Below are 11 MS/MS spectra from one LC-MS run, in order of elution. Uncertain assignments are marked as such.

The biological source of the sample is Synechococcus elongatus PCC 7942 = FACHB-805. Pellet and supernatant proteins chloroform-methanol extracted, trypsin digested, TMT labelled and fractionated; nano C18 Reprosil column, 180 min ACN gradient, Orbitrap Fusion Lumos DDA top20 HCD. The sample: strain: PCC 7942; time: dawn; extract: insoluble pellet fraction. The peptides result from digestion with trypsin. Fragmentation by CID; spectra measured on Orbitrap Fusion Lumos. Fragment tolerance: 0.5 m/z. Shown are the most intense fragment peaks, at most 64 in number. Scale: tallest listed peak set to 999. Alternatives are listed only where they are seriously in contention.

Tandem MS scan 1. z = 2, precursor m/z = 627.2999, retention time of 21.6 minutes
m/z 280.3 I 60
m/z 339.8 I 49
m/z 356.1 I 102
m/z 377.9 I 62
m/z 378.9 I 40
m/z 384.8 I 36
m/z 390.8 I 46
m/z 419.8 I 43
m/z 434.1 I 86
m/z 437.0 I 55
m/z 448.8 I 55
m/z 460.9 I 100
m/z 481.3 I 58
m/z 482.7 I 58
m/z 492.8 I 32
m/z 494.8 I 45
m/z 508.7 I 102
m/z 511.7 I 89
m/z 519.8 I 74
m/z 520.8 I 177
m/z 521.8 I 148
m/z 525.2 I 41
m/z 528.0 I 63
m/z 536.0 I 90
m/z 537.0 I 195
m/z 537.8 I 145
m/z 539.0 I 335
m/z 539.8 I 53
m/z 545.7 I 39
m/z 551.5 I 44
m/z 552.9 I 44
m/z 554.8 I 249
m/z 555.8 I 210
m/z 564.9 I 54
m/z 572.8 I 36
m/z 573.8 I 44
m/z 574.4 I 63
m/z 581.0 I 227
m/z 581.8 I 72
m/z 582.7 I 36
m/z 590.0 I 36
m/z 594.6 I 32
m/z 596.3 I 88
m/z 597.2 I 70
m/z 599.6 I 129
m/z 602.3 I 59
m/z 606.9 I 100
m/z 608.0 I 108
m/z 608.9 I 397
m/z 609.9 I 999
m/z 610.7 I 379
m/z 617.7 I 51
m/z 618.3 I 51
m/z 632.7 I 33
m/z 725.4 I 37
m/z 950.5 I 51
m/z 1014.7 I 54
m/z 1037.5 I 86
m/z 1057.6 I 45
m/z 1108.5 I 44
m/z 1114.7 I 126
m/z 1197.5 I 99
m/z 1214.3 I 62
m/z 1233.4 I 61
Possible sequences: unidentified

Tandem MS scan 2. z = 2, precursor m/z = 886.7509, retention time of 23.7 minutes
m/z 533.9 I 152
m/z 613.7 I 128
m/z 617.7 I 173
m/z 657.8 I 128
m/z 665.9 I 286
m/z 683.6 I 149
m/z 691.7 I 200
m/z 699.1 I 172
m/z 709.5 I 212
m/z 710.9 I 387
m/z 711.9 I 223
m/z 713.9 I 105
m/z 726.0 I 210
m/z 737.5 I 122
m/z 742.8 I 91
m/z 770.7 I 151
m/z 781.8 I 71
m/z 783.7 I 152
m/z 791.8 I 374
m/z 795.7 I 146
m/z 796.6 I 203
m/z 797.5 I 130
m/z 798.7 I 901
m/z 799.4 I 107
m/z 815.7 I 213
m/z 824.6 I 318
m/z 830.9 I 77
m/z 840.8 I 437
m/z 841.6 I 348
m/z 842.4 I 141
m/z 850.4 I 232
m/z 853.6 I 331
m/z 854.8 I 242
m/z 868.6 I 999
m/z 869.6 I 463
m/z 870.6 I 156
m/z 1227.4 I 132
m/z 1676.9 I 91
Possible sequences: no confident match

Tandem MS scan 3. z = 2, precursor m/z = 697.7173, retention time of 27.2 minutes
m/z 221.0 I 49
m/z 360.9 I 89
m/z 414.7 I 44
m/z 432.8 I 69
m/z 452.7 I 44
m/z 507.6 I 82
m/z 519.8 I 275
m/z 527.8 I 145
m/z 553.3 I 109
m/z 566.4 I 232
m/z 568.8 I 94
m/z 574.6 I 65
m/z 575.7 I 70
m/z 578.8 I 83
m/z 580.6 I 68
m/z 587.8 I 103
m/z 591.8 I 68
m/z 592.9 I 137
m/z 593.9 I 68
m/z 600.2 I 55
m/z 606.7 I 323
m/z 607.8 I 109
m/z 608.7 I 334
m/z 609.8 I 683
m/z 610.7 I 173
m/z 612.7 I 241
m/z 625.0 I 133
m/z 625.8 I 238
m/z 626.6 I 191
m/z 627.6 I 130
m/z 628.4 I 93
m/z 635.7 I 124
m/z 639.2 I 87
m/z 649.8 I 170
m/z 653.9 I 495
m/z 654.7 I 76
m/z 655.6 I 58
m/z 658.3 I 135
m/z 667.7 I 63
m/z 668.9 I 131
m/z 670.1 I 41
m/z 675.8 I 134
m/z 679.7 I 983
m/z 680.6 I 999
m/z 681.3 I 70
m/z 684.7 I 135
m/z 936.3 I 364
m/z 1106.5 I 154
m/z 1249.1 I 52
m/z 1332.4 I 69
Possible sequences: no confident match

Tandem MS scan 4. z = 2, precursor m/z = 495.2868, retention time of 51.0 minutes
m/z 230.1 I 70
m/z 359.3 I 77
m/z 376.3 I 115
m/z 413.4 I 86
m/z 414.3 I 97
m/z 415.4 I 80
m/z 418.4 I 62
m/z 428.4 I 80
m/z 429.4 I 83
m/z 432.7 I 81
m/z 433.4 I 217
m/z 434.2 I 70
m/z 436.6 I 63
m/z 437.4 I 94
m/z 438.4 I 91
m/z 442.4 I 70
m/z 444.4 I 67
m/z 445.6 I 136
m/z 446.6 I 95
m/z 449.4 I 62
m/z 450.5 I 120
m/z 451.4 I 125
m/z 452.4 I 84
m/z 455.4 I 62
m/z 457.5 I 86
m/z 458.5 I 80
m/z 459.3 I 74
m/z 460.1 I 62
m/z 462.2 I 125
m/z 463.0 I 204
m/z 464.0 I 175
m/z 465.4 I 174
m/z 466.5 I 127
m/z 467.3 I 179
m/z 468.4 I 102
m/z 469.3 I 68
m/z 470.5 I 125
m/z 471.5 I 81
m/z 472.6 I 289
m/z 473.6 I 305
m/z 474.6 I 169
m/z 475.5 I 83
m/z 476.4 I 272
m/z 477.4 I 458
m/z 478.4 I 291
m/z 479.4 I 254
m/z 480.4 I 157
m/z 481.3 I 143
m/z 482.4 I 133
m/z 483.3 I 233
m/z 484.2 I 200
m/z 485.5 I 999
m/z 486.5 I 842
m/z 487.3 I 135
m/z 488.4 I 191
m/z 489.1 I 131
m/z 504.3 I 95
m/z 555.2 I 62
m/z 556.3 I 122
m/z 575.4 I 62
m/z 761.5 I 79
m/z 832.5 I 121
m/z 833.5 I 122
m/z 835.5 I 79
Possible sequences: not identified

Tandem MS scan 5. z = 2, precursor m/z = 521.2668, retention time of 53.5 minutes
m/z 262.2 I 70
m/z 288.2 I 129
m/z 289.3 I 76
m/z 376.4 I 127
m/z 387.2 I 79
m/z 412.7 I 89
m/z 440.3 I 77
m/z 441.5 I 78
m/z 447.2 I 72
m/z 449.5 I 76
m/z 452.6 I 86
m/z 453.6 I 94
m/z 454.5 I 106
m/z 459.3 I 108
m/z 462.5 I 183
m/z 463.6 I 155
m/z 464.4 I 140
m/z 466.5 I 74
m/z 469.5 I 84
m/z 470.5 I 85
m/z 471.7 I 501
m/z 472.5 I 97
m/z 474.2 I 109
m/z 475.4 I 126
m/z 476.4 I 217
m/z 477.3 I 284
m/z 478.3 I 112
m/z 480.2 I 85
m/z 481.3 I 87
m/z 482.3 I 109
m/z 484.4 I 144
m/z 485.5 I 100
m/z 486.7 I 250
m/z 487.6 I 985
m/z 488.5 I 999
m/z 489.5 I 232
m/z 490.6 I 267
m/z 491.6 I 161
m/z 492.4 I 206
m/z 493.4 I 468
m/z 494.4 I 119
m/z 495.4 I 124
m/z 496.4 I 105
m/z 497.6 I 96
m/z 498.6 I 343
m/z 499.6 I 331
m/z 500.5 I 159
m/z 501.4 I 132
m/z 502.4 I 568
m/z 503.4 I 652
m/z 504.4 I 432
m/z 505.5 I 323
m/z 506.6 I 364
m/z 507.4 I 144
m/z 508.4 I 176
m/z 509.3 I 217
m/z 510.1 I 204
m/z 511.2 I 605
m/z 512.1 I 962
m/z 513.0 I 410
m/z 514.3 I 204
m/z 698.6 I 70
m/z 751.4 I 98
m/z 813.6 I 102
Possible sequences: none found

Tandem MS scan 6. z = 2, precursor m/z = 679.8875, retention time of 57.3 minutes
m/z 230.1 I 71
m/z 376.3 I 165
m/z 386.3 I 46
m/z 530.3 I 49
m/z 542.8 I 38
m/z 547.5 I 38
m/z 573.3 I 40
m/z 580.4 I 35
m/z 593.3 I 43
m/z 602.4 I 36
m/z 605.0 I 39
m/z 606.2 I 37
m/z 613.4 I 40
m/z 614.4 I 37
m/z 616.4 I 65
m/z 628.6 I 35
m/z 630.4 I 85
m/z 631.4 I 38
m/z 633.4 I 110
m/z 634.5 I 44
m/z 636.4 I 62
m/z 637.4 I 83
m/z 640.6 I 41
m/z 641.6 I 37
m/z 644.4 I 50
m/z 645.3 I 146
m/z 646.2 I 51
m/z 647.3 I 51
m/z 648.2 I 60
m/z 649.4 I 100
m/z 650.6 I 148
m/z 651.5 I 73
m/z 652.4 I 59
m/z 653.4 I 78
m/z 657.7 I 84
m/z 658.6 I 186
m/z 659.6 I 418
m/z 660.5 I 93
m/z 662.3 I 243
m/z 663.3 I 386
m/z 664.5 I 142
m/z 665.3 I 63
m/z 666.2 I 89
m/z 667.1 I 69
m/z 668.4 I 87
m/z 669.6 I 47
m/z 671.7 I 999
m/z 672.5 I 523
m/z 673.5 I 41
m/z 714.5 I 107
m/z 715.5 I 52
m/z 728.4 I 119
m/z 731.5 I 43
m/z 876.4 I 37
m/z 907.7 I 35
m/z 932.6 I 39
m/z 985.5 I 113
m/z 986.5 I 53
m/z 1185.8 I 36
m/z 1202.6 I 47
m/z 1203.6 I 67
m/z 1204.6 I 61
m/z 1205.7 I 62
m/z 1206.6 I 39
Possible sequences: not identified

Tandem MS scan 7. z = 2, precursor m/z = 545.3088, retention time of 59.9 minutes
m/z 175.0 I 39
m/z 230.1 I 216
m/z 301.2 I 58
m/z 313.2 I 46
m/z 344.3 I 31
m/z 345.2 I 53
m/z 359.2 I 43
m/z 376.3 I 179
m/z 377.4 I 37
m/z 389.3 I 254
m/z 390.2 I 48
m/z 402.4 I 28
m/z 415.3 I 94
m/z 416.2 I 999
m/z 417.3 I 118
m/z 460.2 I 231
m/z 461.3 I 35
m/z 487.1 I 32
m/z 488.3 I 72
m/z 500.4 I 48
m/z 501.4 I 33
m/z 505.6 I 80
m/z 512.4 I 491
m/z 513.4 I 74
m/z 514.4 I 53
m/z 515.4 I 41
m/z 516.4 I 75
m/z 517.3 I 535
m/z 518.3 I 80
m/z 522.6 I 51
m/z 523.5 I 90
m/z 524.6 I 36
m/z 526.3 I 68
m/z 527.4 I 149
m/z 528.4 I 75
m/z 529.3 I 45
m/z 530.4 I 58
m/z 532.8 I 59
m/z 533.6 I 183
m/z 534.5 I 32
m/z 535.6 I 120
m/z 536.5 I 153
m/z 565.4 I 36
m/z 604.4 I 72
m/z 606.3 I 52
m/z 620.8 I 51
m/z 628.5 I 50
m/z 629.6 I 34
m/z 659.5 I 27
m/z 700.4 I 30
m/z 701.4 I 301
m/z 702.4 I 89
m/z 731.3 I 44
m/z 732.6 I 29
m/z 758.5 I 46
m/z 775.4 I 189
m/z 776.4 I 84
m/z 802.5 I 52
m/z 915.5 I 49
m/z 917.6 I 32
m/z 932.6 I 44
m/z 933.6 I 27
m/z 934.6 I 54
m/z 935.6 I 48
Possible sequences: {"[TMT6plex]-C[Carbamidomethyl]RQAGIR": "35%", "none of these": "65%"}
Matched peaks: 175.0 y_1; 345.2 y_3; 416.2 y_4; 417.3 y_4 iso1; 527.4 y_5-NH3; 536.5 prec-H2O 2+; 700.4 y_6; 802.5 b_5; 915.5 b_6

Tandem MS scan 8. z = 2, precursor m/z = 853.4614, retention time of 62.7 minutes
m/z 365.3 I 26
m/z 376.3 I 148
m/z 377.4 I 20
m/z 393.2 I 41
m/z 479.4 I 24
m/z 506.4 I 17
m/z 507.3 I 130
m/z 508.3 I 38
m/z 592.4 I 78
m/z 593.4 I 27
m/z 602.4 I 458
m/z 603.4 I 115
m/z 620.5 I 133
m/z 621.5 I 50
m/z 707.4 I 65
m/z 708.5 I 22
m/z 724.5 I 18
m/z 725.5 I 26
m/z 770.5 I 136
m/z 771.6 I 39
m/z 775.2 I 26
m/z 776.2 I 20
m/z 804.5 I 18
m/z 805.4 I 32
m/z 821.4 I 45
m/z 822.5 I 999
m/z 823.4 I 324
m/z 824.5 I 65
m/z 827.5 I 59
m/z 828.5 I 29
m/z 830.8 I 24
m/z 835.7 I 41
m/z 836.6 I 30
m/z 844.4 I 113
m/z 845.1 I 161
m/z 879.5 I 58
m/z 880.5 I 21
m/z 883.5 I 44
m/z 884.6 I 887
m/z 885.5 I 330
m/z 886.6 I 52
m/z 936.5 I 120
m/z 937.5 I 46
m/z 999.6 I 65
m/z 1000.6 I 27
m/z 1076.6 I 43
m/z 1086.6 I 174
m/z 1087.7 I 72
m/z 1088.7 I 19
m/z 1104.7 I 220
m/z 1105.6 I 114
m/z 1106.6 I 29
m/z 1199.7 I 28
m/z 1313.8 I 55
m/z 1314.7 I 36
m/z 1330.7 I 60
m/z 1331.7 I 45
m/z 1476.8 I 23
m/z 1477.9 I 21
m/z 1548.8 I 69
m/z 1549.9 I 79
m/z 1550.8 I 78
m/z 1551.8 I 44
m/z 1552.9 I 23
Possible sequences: none found

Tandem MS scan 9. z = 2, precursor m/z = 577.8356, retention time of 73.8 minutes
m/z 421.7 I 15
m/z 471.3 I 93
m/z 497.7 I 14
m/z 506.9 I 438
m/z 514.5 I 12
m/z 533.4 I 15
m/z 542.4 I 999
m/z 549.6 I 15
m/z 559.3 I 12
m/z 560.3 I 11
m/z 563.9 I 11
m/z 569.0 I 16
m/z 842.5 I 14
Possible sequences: unidentified

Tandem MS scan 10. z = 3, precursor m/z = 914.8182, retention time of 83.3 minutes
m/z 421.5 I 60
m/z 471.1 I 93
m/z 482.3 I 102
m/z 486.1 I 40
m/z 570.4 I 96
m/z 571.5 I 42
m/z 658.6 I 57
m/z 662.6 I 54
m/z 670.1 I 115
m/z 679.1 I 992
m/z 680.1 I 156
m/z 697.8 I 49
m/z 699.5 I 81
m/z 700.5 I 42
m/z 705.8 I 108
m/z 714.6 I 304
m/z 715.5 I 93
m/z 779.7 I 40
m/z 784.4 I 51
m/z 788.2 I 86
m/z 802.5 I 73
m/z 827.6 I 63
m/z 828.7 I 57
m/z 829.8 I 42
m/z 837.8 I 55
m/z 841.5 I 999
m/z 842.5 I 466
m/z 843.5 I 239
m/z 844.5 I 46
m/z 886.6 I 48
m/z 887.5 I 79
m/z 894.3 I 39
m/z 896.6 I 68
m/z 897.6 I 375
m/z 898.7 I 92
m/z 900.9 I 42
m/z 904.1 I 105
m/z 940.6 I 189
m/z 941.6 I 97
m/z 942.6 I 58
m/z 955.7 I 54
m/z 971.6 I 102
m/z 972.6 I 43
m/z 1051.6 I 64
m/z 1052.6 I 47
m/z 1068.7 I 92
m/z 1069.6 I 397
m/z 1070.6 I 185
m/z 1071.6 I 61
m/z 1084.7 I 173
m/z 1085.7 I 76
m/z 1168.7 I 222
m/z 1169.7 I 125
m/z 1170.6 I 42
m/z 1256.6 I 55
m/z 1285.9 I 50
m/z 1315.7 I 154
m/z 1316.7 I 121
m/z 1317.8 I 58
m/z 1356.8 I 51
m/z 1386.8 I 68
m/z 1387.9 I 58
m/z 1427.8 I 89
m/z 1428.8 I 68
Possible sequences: no reliable match

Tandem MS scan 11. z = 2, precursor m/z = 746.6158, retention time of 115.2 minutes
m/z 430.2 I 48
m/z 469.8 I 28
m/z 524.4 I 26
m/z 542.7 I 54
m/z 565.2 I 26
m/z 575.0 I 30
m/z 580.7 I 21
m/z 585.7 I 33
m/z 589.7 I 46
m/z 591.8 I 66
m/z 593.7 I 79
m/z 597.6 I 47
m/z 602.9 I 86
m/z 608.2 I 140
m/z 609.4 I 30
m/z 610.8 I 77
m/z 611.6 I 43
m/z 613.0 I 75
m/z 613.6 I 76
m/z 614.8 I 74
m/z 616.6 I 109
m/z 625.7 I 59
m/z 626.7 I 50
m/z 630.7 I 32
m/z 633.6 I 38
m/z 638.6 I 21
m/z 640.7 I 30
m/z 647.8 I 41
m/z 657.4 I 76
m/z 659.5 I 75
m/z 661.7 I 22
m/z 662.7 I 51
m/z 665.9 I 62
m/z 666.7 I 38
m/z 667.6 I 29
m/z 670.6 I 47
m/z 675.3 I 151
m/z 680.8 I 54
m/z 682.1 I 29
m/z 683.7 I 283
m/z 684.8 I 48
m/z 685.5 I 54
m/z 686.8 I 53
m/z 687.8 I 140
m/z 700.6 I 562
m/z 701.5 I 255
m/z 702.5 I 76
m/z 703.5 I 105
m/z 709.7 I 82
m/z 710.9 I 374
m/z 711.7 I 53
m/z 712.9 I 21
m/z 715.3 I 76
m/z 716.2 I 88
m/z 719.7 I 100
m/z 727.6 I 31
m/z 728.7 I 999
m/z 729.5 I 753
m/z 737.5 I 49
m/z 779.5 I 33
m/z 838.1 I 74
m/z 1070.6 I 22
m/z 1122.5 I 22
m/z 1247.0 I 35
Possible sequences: unidentified